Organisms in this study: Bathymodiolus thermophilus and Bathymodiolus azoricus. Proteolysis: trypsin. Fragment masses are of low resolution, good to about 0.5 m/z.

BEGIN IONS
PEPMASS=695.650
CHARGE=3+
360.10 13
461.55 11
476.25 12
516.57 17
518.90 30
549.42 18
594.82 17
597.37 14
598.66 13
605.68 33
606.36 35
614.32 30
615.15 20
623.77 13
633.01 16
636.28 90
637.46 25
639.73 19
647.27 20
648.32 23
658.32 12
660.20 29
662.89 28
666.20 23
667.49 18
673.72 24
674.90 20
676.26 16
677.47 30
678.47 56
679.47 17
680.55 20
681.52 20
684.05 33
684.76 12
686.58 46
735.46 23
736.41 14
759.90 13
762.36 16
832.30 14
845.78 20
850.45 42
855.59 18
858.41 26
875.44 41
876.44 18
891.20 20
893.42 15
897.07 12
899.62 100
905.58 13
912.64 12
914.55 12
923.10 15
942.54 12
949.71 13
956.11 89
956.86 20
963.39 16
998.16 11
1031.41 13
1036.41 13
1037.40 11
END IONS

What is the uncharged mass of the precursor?
By the relation M = (m/z − 1.00728) × 3, M is 2083.928 Da.

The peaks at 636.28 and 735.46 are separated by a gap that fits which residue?
Peak-to-peak difference 99.18; matches valine (V), residue mass 99.07.

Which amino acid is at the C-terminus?
It is arginine (R).

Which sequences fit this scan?
ADAFNQDISSWDVSNM[Oxidation]IR
Estimated confidence: 99%

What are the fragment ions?
y4	549.42
y5	636.28
y6	735.46
y7	850.45
y8	1036.41
y8++	518.90
y10++	605.68
y15++	914.55
b6	647.27
b7	762.36
b8	875.44
b16++	899.62
b17++	956.11
b8-NH3	858.41
y5 isotope	637.46
y6 isotope	736.41
b8 isotope	876.44

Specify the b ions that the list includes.
b6, b7, b8, b16 and b17.